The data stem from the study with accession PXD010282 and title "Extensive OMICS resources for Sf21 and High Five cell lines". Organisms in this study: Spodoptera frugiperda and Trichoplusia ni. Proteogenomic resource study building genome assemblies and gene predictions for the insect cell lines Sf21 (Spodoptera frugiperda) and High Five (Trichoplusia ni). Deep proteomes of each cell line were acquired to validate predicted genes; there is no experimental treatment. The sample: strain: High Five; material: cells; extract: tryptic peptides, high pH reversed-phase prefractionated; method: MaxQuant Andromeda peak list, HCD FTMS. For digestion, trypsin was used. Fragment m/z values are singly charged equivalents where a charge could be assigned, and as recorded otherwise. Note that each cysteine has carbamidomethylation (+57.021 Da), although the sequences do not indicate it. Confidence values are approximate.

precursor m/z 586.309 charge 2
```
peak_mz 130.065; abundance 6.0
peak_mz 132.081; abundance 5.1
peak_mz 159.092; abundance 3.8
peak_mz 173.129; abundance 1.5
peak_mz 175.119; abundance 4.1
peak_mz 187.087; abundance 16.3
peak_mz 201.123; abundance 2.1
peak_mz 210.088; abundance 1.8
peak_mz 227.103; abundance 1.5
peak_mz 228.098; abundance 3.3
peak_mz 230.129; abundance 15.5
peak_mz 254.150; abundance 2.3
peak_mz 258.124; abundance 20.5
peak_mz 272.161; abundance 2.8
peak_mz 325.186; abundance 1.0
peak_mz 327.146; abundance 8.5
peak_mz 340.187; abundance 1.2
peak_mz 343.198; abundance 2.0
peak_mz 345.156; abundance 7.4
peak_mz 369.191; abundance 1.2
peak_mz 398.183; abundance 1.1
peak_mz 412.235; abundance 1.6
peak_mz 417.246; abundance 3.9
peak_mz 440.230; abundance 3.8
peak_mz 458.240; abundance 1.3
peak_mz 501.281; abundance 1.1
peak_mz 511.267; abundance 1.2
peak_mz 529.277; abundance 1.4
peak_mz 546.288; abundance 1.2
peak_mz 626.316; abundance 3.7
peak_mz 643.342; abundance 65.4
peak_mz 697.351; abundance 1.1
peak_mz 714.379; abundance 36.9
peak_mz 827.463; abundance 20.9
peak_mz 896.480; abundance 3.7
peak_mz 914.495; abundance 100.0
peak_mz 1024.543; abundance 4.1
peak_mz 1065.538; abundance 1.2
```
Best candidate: AWSLAPEIER (99%)
Modified residues: none; Molecular formula: C53H82N14O16; Calculated mass: 1170.6033 Da
Fragment ions:
```
peak_mz 130.065; abundance 6.0; ion ?
peak_mz 132.081; abundance 5.1; ion ?
peak_mz 159.092; abundance 3.8; ion imm(W)
peak_mz 173.129; abundance 1.5; ion SL-28 internal
peak_mz 175.119; abundance 4.1; ion y1
peak_mz 187.087; abundance 16.3; ion ?
peak_mz 201.123; abundance 2.1; ion SL internal
peak_mz 210.088; abundance 1.8; ion ?
peak_mz 227.103; abundance 1.5; ion PE internal
peak_mz 228.098; abundance 3.3; ion ?
peak_mz 230.129; abundance 15.5; ion a2
peak_mz 254.150; abundance 2.3; ion SLA-18 internal
peak_mz 258.124; abundance 20.5; ion b2
peak_mz 272.161; abundance 2.8; ion SLA internal
peak_mz 325.186; abundance 1.0; ion ?
peak_mz 327.146; abundance 8.5; ion b3-18
peak_mz 340.187; abundance 1.2; ion PEI internal
peak_mz 343.198; abundance 2.0; ion ?
peak_mz 345.156; abundance 7.4; ion b3
peak_mz 369.191; abundance 1.2; ion ?
peak_mz 398.183; abundance 1.1; ion ?
peak_mz 412.235; abundance 1.6; ion ?
peak_mz 417.246; abundance 3.9; ion y3
peak_mz 440.230; abundance 3.8; ion b4-18
peak_mz 458.240; abundance 1.3; ion b4
peak_mz 501.281; abundance 1.1; ion a5
peak_mz 511.267; abundance 1.2; ion b5-18
peak_mz 529.277; abundance 1.4; ion b5
peak_mz 546.288; abundance 1.2; ion y4
peak_mz 626.316; abundance 3.7; ion y5-17
peak_mz 643.342; abundance 65.4; ion y5
peak_mz 697.351; abundance 1.1; ion y6-17
peak_mz 714.379; abundance 36.9; ion y6
peak_mz 827.463; abundance 20.9; ion y7
peak_mz 896.480; abundance 3.7; ion y8-18
peak_mz 914.495; abundance 100.0; ion y8
peak_mz 1024.543; abundance 4.1; ion ?
peak_mz 1065.538; abundance 1.2; ion ?
```